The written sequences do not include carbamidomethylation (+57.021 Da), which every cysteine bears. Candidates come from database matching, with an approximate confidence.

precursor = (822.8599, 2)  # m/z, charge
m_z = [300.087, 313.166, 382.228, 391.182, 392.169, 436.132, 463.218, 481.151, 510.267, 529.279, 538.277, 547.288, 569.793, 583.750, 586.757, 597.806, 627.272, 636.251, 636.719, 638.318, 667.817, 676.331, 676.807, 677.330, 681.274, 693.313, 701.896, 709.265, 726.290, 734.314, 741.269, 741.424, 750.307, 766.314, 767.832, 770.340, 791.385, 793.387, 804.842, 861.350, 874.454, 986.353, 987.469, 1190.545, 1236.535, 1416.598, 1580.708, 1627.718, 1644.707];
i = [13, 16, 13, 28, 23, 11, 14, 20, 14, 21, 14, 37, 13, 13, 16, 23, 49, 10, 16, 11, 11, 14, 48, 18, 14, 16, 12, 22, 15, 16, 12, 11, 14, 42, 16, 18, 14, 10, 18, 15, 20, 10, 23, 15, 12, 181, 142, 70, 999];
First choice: LDYSDDM(+15.99)LEREDK [99%]
Calculated mass: 1643.6985 Da; Mass error: +4.1 ppm; Backbone bonds with an ion: 8 of 12; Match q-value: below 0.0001; Protein's organism: Brucella abortus
Assigned peaks:
391.18: y3
529.28: y4-H2O
547.29: y4
583.75: y9(2+)
627.27: y10(2+)
676.33: y5
681.27: a6
709.27: b6
734.31: y12-CH4SO(2+)
766.31: y12(2+)
987.47: y8-CH4SO
1236.54: b10-H2O
1416.60: y11
1644.71: precursor

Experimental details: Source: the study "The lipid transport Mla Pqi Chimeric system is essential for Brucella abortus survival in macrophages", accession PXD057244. The analysed material came from Brucella abortus. Recorded for this sample: material: cell lysate; extract: Strep-tag affinity pull-down of MpcA (MagStrep XT beads). Cleavage enzyme: trypsin. Run on timsTOF Pro.